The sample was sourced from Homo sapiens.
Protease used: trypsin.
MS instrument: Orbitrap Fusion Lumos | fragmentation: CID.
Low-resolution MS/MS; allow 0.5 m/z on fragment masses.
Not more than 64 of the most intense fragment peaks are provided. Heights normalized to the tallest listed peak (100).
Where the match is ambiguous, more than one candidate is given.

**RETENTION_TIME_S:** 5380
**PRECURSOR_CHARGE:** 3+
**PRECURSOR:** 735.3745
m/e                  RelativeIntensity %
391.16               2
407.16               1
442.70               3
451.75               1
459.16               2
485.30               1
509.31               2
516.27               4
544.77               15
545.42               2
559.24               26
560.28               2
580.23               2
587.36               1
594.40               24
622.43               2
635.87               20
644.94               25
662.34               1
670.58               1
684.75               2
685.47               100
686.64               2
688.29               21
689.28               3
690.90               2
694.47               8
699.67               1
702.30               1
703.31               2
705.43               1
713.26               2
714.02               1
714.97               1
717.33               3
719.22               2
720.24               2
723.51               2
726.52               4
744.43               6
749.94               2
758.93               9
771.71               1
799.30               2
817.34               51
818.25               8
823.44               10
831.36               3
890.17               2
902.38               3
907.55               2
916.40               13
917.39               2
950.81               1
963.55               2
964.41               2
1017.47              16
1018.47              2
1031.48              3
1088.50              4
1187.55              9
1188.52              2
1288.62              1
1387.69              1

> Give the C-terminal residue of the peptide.
The residue is arginine (R).

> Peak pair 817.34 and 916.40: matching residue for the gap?
A difference of 99.06 is observed; it matches valine (V), residue mass 99.07.

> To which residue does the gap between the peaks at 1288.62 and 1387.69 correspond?
The interval measures 99.07 and matches valine (V), residue mass 99.07.

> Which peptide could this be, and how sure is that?
[TMT6plex]-ALAC[Carbamidomethyl]VSAEGVTVEEPASER, 99%

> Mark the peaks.
  685.47 b(12)-H2O++
  817.34 y(7)+
  559.24 y(5)+
  644.94 b(11)++
  594.40 b(10)++
  688.29 y(6)+
  635.87 b(11)-H2O++
  1017.47 y(9)+
  544.77 b(9)++
  916.40 y(8)+
  823.44 b(14)++
  758.93 b(13)++
  1187.55 b(10)+
  694.47 b(12)++
  818.25 y(7)+ 13C
  744.43 b(5)+
  1088.50 b(9)+
  516.27 b(8)++
  726.52 b(5)-H2O+
  1031.48 b(8)+
  902.38 b(7)+
  831.36 b(6)+
  689.28 y(6)+ 13C
  749.94 b(13)-H2O++
  1018.47 y(9)+ 13C
  917.39 y(8)+ 13C
  560.28 y(5)+ 13C
  1188.52 b(10)+ 13C
  1288.62 b(11)+
  1387.69 b(12)+

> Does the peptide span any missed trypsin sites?
Zero.